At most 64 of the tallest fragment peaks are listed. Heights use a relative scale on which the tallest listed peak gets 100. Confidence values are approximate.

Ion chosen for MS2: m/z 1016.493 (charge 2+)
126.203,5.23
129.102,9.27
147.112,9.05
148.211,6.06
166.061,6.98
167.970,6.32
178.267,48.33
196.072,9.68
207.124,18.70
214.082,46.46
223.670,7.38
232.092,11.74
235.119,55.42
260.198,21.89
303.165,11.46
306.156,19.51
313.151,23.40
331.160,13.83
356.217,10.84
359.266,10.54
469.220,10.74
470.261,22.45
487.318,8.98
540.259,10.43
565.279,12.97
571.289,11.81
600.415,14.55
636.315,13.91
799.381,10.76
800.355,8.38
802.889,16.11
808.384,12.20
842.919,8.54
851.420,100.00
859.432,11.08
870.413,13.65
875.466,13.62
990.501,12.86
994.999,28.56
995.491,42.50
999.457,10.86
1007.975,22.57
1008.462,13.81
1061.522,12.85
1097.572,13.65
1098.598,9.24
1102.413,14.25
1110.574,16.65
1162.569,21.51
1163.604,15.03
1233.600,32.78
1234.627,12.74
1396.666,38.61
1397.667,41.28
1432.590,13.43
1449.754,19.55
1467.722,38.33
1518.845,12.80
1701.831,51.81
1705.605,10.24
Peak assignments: 147.112 -> y1; 260.198 -> y2; 359.266 -> y3; 487.318 -> y5; 600.415 -> y6; 875.466 -> y8; 990.501 -> y9; 1061.522 -> y10; 1162.569 -> y11; 1233.600 -> y12; 1396.666 -> y13; 1467.722 -> y14; 802.889 -> y15^2; 1701.831 -> y16; 851.420 -> y16^2; 232.092 -> b2; 331.160 -> b3; 565.279 -> b5; 636.315 -> b6; 799.381 -> b7; 870.413 -> b8; 1432.590 -> b13; 129.102 -> y1-H2O; 842.919 -> y16-NH3^2; 214.082 -> b2-H2O; 313.151 -> b3-H2O; 303.165 -> a3; 1007.975 -> parent-NH3^2; 207.124 -> internal-PH-CO; 235.119 -> internal-PH; 306.156 -> internal-PHA; 469.220 -> internal-PHAY; 540.259 -> internal-PHAYA; 1397.667 -> y13 isotope
Top hit: [+43.0058]-STVPHAYATADC[+57.0215]DLGAVLK
Estimated probability: 85%
Also possible: anything else (confidence 15%)
Calculated mass: 2030.9731 Da
Matched intensity: 67%
Species: Mus musculus
Observed mass: 2030.971 Da
Order not fixed by the main ion series: S1-T2, C12-D13, G15-A16

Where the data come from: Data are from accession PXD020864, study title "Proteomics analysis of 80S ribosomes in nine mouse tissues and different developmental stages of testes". The specimen is from Mus musculus. Enzyme used for proteolysis: trypsin. The spectra come from Orbitrap Fusion Lumos, and fragmentation was by HCD.